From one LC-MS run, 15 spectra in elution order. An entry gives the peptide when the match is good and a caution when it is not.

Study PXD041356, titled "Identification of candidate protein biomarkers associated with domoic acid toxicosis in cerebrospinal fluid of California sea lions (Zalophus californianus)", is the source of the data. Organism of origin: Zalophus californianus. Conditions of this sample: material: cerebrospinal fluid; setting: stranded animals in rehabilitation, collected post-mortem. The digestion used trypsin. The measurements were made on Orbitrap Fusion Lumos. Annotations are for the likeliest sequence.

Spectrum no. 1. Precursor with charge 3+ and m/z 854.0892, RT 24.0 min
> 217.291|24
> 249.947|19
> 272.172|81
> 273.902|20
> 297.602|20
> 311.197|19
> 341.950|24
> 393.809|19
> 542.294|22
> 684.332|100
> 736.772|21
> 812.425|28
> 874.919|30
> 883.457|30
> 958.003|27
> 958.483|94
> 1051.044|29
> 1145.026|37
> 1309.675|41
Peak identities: y2 +PR 272.172; y6 684.332; y7 +K 812.425; y8 +A 883.457; y10²⁺ +SL 542.294; y12 +PE 1309.675
Likeliest peptide: SENEGKPHGEGKPESLAKPEGEPR as its M+1 isotope [probable]
Cleavages seen: 6 of 23 | Observed mass: 2559.246 Da (M+1 peak) | Order not fixed by the main ion series: S1-K12, P13-E14, S15-L16, P19-E22, P23-R24

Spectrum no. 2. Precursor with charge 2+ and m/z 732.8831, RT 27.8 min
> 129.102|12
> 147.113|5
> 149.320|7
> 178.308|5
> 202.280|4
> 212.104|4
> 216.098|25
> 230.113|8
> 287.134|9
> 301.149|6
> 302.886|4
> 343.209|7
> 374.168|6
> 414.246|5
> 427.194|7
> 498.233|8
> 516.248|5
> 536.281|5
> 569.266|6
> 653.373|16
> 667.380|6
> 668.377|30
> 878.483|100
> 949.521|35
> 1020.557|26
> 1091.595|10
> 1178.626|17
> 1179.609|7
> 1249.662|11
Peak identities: y3 +PAR 343.209; y4 +A 414.246; y7 +PAA 653.373; y9 +PQ 878.483; y10 +A 949.521; y11 +A 1020.557; y12 +A 1091.595; y13 +S 1178.626; y14 +A 1249.662; b2 +SQ 216.098; b3 +A 287.134; b4 +S 374.168; b5-H2O 427.194; b6-H2O 498.233; b7-H2O 569.266; internal ASA-H2O 212.104; internal ASA 230.113; internal ASAA 301.149; internal PQPAAA 536.281
Likeliest peptide: SQASAAAPQPAAAPAR [secure]
Cleavages seen: 9 of 15 | Protein: Rabphilin-3A (RPH3A, A0A6J2BG67) | Protein positions: 416-431 | Taxon: Zalophus californianus | Observed mass: 1463.752 Da | Order not fixed by the main ion series: S1-Q2, P8-Q9, P10-A12, P14-R16

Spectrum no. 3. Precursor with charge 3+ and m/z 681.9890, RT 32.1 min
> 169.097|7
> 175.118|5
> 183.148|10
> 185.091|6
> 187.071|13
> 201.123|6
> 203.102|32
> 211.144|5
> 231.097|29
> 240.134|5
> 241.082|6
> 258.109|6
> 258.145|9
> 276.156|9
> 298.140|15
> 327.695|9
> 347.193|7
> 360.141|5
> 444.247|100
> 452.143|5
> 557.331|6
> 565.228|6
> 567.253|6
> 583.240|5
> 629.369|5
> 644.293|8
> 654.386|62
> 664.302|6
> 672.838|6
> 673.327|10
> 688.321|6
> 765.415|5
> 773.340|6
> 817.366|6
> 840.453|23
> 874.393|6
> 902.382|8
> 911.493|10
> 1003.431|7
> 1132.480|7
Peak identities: y2 +EK 276.156; y3 +A 347.193; y4 +P 444.247; y5 +L 557.331; y6 +P 654.386; y6²⁺ 327.695; y8 +GE 840.453; y9 +A 911.493; b2 +TE 231.097; b3 +E 360.141; b6 +EKA 688.321; b7 +E 817.366; b8 +G 874.393; b9 +E 1003.431; b10 +E 1132.480; y2-H2O 258.145; y7-H2O 765.415; a2 203.102; internal PA 169.097; internal PL-CO 183.148; internal EG 187.071; internal PL 211.144; internal AEG 258.109; internal PAE 298.140
Likeliest peptide: TEEEKAEGEEAGEPLPAEK as its M+1 isotope [secure]
Cleavages seen: 13 of 18 | Protein: A-kinase anchor protein 12 isoform X1 (AKAP12, A0A6J2DSF3) | Protein positions: 408-426 | Taxon: Zalophus californianus | Observed mass: 2042.945 Da (M+1 peak) | Order not fixed by the main ion series: T1-E2, E4-A6, G12-E13, E18-K19

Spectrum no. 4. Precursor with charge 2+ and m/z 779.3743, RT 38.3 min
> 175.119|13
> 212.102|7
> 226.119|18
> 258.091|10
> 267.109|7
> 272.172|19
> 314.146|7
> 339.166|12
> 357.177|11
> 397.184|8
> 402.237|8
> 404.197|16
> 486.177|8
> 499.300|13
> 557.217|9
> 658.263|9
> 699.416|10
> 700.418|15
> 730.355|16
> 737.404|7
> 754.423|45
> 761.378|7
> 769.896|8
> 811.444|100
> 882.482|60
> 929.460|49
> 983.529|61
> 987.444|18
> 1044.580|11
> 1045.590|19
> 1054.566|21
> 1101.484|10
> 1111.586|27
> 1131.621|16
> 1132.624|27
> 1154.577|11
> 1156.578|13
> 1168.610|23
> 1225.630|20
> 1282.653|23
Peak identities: y1 +R 175.119; y2 +P 272.172; y5 +GGL 499.300; y8 +PGT 754.423; y9 +G 811.444; y10 +A 882.482; y11 +T 983.529; y12 +A 1054.566; y13 +G 1111.586; y14 +G 1168.610; y15 +G 1225.630; y16 +G 1282.653; b3-H2O 258.091; b7-H2O 486.177; b8-H2O 557.217; b9-H2O 658.263; internal GPG 212.102; internal AGP 226.119
Likeliest peptide: SGMGGGGATAGPGTGGLPR [secure]
Cleavages seen: 12 of 18 | Protein: Mitochondrial import receptor subunit TOM70 (TOMM70, A0A6J2CCY7) | Protein positions: 21-39 | Taxon: Zalophus californianus | Observed mass: 1556.734 Da | Order not fixed by the main ion series: S1-M3, P12-T14, G15-L17

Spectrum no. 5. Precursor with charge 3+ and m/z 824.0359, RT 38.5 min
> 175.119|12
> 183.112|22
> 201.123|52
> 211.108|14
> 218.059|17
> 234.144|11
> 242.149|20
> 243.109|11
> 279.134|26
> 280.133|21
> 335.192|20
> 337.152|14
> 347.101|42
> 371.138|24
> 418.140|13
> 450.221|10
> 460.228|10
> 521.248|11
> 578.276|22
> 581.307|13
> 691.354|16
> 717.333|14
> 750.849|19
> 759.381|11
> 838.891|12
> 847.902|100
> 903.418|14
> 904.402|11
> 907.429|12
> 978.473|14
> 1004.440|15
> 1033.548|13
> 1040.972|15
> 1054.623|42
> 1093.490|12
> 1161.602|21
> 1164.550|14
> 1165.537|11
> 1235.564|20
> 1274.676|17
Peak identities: y2 +SK 234.144; y3 +T 335.192; y4 +D 450.221; y5 +A 521.248; y6 +G 578.276; y7 +L 691.354; y9 +SE 907.429; y10 +A 978.473; y11 +D 1093.490; y12 +A 1164.550; y13 +A 1235.564; y15²⁺ +HQ 750.849; y17²⁺ +PP 847.902; y21²⁺ 1040.972; y17-H2O²⁺ 838.891; y18-H2O²⁺ 903.418; b2-H2O 211.108; b3-H2O 371.138; a2 201.123; internal C(+57.02)G 218.059; internal LGA 242.149; internal C(+57.02)GE 347.101; internal C(+57.02)GEA 418.140; internal PPHQ 460.228
Likeliest peptide: EVC(+57.02)GEAEPPHQAADASELGADTSK as its M+1 isotope [secure]
Cleavages seen: 14 of 23 | Protein: Cell cycle and apoptosis regulator protein 2 isoform X1 (CCAR2, A0A6J2DB24) | Protein positions: 456-479 | Taxon: Zalophus californianus | Observed mass: 2469.086 Da (M+1 peak) | Order not fixed by the main ion series: E1-C3, G4-E7, H10-Q11, S16-E17, S23-K24

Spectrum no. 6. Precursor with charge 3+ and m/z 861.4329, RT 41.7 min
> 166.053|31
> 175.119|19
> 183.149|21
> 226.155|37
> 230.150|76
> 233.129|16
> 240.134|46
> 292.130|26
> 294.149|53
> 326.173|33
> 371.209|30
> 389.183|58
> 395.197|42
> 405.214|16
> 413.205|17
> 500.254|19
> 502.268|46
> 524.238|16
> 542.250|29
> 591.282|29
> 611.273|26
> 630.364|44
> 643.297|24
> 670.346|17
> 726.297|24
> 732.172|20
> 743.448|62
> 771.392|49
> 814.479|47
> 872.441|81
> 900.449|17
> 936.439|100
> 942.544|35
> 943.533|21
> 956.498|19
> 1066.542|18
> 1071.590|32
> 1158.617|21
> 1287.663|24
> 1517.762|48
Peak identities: y1 +M(+15.99) 166.053; y2 +K 294.149; y3 +T 395.197; y4 +E 524.238; y5 +S 611.273; y6 +D 726.297; y8 +PI 936.439; b2 +KP 226.155; b5 +YQL 630.364; b6 +I 743.448; b7 +A 814.479; b8 +Q 942.544; b9 +E 1071.590; b10 +S 1158.617; b11 +E 1287.663; b13 +TE 1517.762; y2-CH4SO 230.150; y8-CH4SO 872.441; b3-H2O 371.209; b4-NH3 500.254; internal YQ 292.130; internal PID 326.173; internal PYQ 389.183; internal YQL 405.214; internal PIDS 413.205; internal PYQL 502.268; internal PIDSE 542.250; internal PIDSET 643.297
Likeliest peptide: KPYQLIAQESETEKPIDSETKM(+15.99) as its M+1 isotope [secure]
Cleavages seen: 16 of 21 | Protein: Amino acid transporter (SLC1A3, A0A6J2E3W9) | Protein positions: 521-542 | Taxon: Zalophus californianus | Observed mass: 2581.277 Da (M+1 peak) | Order not fixed by the main ion series: K1-P2, Y3-L5, T12-E13, P15-I16

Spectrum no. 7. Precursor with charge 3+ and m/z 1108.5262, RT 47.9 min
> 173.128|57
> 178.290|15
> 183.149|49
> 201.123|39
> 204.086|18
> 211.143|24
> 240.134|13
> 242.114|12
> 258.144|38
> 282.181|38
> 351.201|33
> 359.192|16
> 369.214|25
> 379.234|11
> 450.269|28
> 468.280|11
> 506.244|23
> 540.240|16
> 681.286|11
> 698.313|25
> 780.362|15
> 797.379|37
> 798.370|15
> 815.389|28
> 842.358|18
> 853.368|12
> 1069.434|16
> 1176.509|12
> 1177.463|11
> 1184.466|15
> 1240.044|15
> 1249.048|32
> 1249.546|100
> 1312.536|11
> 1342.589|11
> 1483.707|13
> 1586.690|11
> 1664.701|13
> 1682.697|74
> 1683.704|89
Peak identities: y4 506.244; y7 +SME 853.368; y9 +SE 1069.434; y10 +D 1184.466; y15 1682.697; y24²⁺ 1249.048; b2 +TV 201.123; b3 +G 258.144; b4 +T 359.192; y15-H2O 1664.701; y24-H2O²⁺ 1240.044; b3-H2O 240.134; a2 173.128; internal PGS 242.114; internal PIA 282.181; internal GTPI 369.214; internal PIASV 468.280; y24²⁺+i 1249.546; y15+i 1683.704
Likeliest peptide: TVGTPIASVPGSTNTGTVPGSEKDSESMETEEK as its M+1 isotope [favoured]; else TVGTPIASVPGSTN(+0.98)TGTVPGSEKDSESMETEEK [outside chance]
Protein: 26S proteasome non-ATPase regulatory subunit 1 (PSMD1, A0A6J2CQS4) | Protein positions: 270-302 | Taxon: Zalophus californianus | Observed mass: 3322.557 Da (M+1 peak)

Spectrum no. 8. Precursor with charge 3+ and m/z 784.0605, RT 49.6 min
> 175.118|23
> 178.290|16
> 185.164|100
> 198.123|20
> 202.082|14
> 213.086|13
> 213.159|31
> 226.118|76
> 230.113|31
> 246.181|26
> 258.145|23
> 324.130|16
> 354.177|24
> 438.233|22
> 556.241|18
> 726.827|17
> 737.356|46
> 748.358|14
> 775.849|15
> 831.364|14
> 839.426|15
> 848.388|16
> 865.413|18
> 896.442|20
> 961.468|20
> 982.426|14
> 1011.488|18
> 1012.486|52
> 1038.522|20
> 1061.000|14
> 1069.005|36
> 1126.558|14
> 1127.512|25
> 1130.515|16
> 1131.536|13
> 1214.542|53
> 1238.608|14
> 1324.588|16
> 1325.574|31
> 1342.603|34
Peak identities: y2 +VK 246.181; y16²⁺ 839.426; y17²⁺ +N 896.442; y19²⁺ +TE 1011.488; y20²⁺ +D 1069.005; b2 +VL 213.159; a2 185.164; internal ATG 230.113
Likeliest peptide: VLDTENSFEEGREPSATGALVK as its M+1 isotope [uncertain]
Observed mass: 2349.160 Da (M+1 peak)

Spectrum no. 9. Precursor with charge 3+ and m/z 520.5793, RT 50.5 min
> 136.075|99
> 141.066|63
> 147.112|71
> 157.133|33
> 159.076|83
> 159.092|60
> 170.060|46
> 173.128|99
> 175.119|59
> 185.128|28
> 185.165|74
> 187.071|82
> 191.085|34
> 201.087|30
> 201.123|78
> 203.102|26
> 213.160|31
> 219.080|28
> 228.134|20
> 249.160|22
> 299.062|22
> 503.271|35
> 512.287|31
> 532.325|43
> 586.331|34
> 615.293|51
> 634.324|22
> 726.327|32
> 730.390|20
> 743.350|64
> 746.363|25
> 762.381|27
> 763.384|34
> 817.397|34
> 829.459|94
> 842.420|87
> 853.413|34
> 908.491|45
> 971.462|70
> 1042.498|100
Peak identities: y1 +K 147.112; y4 +HLD 512.287; y5 +C 615.293; y6 +Q 743.350; y7 +V 842.420; y8 +E 971.462; y9 +A 1042.498; b2 +GE 187.071; y6-NH3 726.327; a2 159.076
Likeliest peptide: GEMSLAEVQCHLDK [secure]
Cleavages seen: 8 of 13 | Protein: Inositol 1,4,5-trisphosphate receptor (ITPR1, A0A6J2CFP8) | Protein positions: 1787-1800 | Taxon: Zalophus californianus | Observed mass: 1558.716 Da | Order not fixed by the main ion series: G1-E2, M3-L5, H11-D13

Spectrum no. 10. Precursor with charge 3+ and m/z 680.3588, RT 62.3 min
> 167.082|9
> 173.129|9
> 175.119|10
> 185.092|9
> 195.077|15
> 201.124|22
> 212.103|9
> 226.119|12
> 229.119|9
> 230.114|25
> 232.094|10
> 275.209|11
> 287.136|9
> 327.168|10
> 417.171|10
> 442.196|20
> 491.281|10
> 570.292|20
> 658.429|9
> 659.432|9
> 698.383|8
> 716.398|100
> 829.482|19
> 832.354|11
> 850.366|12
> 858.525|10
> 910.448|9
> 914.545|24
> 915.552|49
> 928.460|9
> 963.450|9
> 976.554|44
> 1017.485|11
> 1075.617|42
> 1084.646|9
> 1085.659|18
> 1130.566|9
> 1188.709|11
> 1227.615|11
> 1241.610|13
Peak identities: y8 976.554; y9 +V 1075.617; y10 +I 1188.709; b8 850.366; b9 +I 963.450; y2-NH3 201.124; b8-H2O 832.354
Likeliest peptide: FMVGTEQGIVISC(+57.02)NRKAK as its M+1 isotope [outside chance]; else NPSPTSRPVSRRC(+57.02)AINAR [outside chance]
Observed mass: 2038.055 Da (M+1 peak)

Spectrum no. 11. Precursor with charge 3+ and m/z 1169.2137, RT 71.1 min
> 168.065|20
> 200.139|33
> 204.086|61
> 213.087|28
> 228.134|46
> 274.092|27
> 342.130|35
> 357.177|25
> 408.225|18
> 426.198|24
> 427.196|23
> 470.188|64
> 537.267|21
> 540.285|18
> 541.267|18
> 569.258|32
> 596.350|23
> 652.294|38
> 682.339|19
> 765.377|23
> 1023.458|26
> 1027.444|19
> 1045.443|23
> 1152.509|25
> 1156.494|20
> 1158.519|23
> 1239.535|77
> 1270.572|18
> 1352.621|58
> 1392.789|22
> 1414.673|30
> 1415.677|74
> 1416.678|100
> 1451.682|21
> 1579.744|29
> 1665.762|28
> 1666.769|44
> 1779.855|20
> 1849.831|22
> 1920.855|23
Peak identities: y3 +NFK 408.225; y4 +E 537.267; y5 +D 652.294; y6 +I 765.377; y8 +EE 1023.458; y9 +E 1152.509; y10 +S 1239.535; y11 +L 1352.621; y12 +V 1451.682; y13 +Q 1579.744; y16 +PDE 1920.855; b10 1045.443; b11 +I 1158.519; b5-H2O 427.196; b10-H2O 1027.444; internal PDE 342.130; internal DQI 357.177; internal PDEQ 470.188; internal PDEQV 569.258; internal PDEQVL 682.339
Likeliest peptide: SAGTQELDDQIQANLPDEQVLSEEEIDENFK as its M+1 isotope [probable]
Cleavages seen: 13 of 30 | Protein: Calpain-1 catalytic subunit (CAPN1, A0A6J2C0R7) | Protein positions: 519-549 | Taxon: Zalophus californianus | Observed mass: 3504.619 Da (M+1 peak) | Order not fixed by the main ion series: S1-Q10, Q12-L15, P16-E18, N29-K31

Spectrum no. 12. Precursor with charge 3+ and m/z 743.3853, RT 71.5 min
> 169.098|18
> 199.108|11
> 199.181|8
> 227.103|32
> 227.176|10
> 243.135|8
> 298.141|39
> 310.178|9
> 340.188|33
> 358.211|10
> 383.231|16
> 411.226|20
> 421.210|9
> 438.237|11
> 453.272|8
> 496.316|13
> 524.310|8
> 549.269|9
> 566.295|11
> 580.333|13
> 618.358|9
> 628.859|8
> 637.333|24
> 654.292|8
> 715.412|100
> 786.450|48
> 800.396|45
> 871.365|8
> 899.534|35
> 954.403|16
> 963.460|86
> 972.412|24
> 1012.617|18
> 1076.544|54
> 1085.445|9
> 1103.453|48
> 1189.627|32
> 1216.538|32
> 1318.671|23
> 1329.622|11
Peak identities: y6 618.358; y7 +P 715.412; y7²⁺ 358.211; y8 +A 786.450; y9 +L 899.534; y10 +L 1012.617; b3 +LPQ(+0.98) 340.188; b8 871.365; b9 +T 972.412; b10 +M 1103.453; b11 +I 1216.538; b12 +L 1329.622; b9-H2O 954.403; b10-H2O 1085.445; internal AP 169.098; internal PT 199.108; internal IL-CO 199.181; internal PQ(+0.98) 227.103; internal IL 227.176; internal LAPT 383.231
Likeliest peptide: LPQ(+0.98)GC(+57.02)GEQTMILLAPTLAASR [favoured]; else LPQGC(+57.02)GEQ(+0.98)TMILLAPTLAASR [outside chance]
Protein: Complement C4-B-like (LOC113927201, A0A6J2DQU4) | Protein positions: 1004-1024 | Taxon: Zalophus californianus | Observed mass: 2227.134 Da

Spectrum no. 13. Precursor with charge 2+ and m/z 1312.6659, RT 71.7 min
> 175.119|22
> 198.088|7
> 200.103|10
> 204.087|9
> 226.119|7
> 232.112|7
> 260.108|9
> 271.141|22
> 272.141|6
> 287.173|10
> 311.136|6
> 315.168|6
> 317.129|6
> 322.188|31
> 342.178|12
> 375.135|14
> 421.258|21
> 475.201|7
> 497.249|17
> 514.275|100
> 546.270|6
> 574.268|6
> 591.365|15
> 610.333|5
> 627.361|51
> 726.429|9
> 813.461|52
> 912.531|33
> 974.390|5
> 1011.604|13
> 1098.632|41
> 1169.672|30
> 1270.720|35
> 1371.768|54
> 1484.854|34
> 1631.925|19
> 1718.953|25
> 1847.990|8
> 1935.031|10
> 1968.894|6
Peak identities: y1 +R 175.119; y4 +PQN 514.275; y5 +L 627.361; y6 +V 726.429; y7 +S 813.461; y8 +V 912.531; y9 +V 1011.604; y10 +S 1098.632; y11 +A 1169.672; y12 +T 1270.720; y13 +T 1371.768; y14 +L 1484.854; y15 +F 1631.925; y16 +S 1718.953; y17 +E 1847.990; y18 +S 1935.031; b4 315.168; b5 +C(+57.02) 475.201; b6 +V 574.268; y4-NH3 497.249; y5-NH3 610.333; b3-H2O 198.088; b10-H2O 974.390; a4 287.173; a6 546.270; internal PQ 226.119; internal VC(+57.02)-CO 232.112; internal VC(+57.02) 260.108; internal GVC(+57.02) 317.129; internal C(+57.02)VD 375.135
Likeliest peptide: ASGVC(+57.02)VDSESFLTTASVVSVLPQNR as its M+1 isotope [secure]
Cleavages seen: 19 of 24 | Protein: Secernin-1 (SCRN1, A0A6J2BKY7) | Protein positions: 262-286 | Taxon: Zalophus californianus | Observed mass: 2623.317 Da (M+1 peak) | Order not fixed by the main ion series: A1-V4, P22-N24

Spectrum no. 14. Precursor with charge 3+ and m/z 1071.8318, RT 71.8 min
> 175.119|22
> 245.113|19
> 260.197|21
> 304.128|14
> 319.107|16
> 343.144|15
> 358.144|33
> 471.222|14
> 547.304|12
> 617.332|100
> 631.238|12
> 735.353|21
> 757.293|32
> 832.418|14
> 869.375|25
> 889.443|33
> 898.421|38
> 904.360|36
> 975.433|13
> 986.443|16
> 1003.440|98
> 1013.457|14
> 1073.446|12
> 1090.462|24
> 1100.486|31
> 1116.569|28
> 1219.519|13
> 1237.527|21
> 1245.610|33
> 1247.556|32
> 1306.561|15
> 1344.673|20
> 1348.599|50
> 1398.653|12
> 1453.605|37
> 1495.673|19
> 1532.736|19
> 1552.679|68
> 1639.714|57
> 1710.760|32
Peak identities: y2 +IK 260.197; y5 +PME 617.332; y7 +SQ 832.418; y8 +G 889.443; y10 +LN 1116.569; y11 +E 1245.610; y12 +V 1344.673; y14 +GM 1532.736; b7 757.293; b8 +F 904.360; b9 +V 1003.440; b10 +S 1090.462; b11 +F 1237.527; b13 +SE 1453.605; b14 +V 1552.679; b16²⁺ +QG 869.375; y9-NH3 986.443; b10-NH3 1073.446; b11-H2O 1219.519; b12-H2O 1306.561; b18-H2O²⁺ 975.433; internal PME 358.144
Likeliest peptide: HGFENGDFVSFSEVQGMVELNGSQPMEIK as its M+1 isotope [secure]
Cleavages seen: 16 of 28 | Protein: Ubiquitin-like modifier-activating enzyme 1 (UBA1, A0A6J2E4P4) | Protein positions: 240-268 | Taxon: Zalophus californianus | Observed mass: 3212.474 Da (M+1 peak) | Order not fixed by the main ion series: H1-D7, S12-E13, L20-N21, S23-Q24, P25-E27, I28-K29

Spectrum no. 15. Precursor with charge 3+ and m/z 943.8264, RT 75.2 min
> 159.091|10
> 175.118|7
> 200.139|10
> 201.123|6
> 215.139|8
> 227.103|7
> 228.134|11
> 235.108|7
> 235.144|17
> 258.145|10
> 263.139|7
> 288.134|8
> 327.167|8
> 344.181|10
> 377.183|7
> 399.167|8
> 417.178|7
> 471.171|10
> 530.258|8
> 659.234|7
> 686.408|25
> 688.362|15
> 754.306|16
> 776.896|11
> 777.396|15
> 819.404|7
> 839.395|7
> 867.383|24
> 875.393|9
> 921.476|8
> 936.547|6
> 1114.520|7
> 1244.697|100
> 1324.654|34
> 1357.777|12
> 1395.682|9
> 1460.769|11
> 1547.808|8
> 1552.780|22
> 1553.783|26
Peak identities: y6 686.408; y8 +HI 936.547; y13 1552.780; y13²⁺ 776.896; b2 +YV 263.139; b3 +N 377.183; a2 235.144; y13²⁺+i 777.396; y13+i 1553.783
Likeliest peptide: YVNSLSELSGLIPMDC(+57.02)IHIPESIIK as its M+1 isotope [uncertain]
Observed mass: 2828.457 Da (M+1 peak)